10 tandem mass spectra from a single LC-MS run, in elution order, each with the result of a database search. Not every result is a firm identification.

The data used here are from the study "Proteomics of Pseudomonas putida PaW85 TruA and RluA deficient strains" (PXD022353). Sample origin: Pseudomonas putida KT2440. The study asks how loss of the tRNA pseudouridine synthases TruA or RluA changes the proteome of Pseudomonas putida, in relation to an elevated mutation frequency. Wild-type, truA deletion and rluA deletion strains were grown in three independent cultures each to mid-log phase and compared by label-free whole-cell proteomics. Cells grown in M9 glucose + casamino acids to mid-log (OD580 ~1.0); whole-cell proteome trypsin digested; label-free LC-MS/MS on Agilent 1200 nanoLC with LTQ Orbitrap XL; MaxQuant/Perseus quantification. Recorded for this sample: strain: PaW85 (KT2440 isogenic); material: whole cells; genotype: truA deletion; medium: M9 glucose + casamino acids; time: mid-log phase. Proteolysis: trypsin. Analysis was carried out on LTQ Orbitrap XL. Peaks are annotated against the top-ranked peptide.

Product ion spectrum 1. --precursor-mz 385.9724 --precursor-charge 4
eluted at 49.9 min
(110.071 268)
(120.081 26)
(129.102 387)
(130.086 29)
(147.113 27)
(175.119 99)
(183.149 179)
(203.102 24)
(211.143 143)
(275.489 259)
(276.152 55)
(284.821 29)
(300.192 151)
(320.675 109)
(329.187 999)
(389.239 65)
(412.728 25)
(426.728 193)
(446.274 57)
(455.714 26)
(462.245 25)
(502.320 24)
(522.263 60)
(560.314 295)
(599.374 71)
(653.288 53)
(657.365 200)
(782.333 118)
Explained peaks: [(147.113, "y1"), (276.152, "y2"), (389.239, "y3"), (502.320, "y4"), (599.374, "y5"), (300.192, "y5^2"), (129.102, "y1-H2O"), (130.086, "y1-NH3"), (426.728, "b8-H2O^2"), (462.245, "b9-H2O^2"), (110.071, "immonium H")]
Likeliest peptide: ELHKGAPHAPLIEK via the M+1 peak [low, 45%] / ELHKGAPHAPLLEK via the M+1 peak [low, 45%]
I/L variants: identical fragment masses.

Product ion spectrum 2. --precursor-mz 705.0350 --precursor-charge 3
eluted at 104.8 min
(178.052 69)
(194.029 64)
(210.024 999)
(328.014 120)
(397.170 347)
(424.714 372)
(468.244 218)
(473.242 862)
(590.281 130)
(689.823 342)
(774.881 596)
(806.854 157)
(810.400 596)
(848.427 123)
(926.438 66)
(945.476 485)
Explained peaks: [(848.427, "y8"), (424.714, "y8^2"), (945.476, "y9"), (473.242, "y9^2"), (926.438, "b8")]
Likeliest peptide: IVHC(cam)LSTDIKPPPYASGTR via the M+1 peak [low, 60%]

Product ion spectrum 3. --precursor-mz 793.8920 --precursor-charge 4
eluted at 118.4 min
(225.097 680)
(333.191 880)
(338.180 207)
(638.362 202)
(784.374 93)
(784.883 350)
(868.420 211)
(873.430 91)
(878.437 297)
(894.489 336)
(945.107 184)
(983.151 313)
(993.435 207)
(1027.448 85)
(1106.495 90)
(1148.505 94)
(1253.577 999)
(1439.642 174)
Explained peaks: [(638.362, "y5"), (225.097, "b2"), (338.180, "b3"), (1027.448, "b18^2"), (1148.505, "b20^2")]
Likeliest peptide: SHLAEHLYDGETERDSNVLEVHVNHLR via the M+3 peak [low, 60%]

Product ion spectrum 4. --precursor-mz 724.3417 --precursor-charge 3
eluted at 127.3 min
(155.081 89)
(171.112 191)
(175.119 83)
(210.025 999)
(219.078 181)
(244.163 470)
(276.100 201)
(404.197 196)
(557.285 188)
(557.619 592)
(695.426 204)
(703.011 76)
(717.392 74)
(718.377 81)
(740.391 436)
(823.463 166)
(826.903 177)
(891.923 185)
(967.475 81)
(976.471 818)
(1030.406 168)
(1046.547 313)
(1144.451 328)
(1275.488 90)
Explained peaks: [(1046.547, "y9"), (826.903, "y14^2"), (976.471, "y17^2"), (219.078, "b2"), (276.100, "b3"), (967.475, "y17-H2O^2"), (155.081, "b2-CH4SO")]
Likeliest peptide: AM(ox)GLETC(cam)MTLGKLDQEQTK via the M+1 peak [low, 60%]

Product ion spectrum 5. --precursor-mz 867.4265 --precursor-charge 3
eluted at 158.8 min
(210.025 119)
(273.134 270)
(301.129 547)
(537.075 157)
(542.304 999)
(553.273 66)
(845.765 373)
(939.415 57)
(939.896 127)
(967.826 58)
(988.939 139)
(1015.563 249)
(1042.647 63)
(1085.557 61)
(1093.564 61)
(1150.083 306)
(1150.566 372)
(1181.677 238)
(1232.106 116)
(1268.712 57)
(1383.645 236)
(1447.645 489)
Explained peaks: [(1447.645, "y13"), (1085.557, "y19^2"), (1150.083, "y20^2"), (301.129, "b2"), (1015.563, "b8"), (1383.645, "y13-CH4SO"), (273.134, "a2"), (845.765, "p-CH4SO^3")]
Likeliest peptide: HYEIIFLVHPDQSEQVGGM(ox)VER via the M+1 peak [low, 60%]

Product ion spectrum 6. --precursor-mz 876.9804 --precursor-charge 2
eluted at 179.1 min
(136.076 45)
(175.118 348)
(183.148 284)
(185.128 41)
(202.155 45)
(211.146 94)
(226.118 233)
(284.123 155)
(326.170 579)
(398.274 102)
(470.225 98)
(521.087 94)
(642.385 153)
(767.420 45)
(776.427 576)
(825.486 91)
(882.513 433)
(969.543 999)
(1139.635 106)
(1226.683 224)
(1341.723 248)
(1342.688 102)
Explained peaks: [(175.118, "y1"), (825.486, "y7"), (882.513, "y8"), (969.543, "y9"), (1226.683, "y12"), (1341.723, "y13"), (776.427, "y15^2"), (767.420, "y15-H2O^2"), (183.148, "internal-LP-CO"), (185.128, "internal-AI"), (211.146, "internal-LP"), (326.170, "internal-PLD"), (470.225, "internal-PLDSG")]
Likeliest peptide: SLPLDSGISGPLQQAIR via the M+1 peak [high, 90%]
Modifications: none; Matched intensity: 80%; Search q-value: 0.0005; From protein: Replication restart protein PriA (priA, Q88CU2)

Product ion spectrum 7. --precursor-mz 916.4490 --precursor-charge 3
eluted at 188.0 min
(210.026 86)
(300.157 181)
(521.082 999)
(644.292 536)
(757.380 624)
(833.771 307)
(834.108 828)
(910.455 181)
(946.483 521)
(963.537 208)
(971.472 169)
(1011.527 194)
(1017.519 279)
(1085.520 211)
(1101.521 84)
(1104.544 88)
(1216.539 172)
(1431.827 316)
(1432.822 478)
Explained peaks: [(644.292, "y6"), (757.380, "y7"), (971.472, "y9"), (1085.520, "y10"), (300.157, "b3"), (1011.527, "b10"), (910.455, "p-NH3^3")]
Likeliest peptide: VAEVFHSVAAKYDLMNDVLSGGMHR via the M+1 peak [low, 45%] / VAEVFHSVAAKYDLMN(deam)DVLSGGMHR [very low, 10%]
The extra dalton could be deamidation or an isotope peak.

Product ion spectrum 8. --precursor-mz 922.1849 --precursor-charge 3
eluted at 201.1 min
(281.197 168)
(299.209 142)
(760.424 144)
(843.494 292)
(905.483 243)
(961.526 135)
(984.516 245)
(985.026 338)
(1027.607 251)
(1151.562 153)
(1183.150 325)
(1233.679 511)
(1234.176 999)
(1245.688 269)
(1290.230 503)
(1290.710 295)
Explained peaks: [(843.494, "y7"), (1027.607, "y9"), (1245.688, "y11"), (1183.150, "y22^2"), (1233.679, "y23^2"), (1290.230, "y24^2"), (299.209, "b3"), (760.424, "b15^2"), (961.526, "b19^2"), (281.197, "b3-H2O"), (1234.176, "y23^2 isotope")]
Likeliest peptide: GKLTGN(deam)AIRVPTPNVSMAILNLNLEK [very low, 30%] / GKLTGNAIRVPTPN(deam)VSMAILNLNLEK [very low, 25%]
Positional isomers that this scan does not fully resolve.

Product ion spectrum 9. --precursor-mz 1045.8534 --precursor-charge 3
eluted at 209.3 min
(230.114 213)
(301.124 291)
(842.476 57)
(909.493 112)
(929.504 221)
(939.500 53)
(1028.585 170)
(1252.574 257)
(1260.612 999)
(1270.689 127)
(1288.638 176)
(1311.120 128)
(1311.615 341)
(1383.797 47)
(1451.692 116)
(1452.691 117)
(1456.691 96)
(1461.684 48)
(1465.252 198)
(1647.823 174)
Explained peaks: [(939.500, "y7"), (1288.638, "y10"), (1451.692, "y11"), (1647.823, "y13"), (1260.612, "y21^2"), (1311.120, "y22^2"), (1452.691, "y25-NH3^2"), (230.114, "internal-TQ"), (1311.615, "y22^2 isotope")]
Likeliest peptide: LVTQATPQQNGSFNPVYFSDQFVFRDK via the M+2 peak [low, 60%]

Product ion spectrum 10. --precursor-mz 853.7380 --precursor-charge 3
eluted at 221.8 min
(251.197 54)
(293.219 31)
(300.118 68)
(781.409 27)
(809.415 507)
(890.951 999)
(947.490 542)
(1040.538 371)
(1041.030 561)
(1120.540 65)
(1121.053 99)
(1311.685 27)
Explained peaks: [(809.415, "y14^2"), (890.951, "y15^2"), (947.490, "y16^2"), (1040.538, "y17^2"), (1120.540, "y18^2"), (300.118, "b3-H2O"), (1041.030, "y17^2 isotope")]
Likeliest peptide: DTTC(cam)WIYGGVTLNPMYWPARR via the M+2 peak [high, 90%]
Modifications: carbamidomethylation on C4; Matched intensity: 93%; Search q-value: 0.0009; From protein: Arginine deiminase (arcA, Q88P52)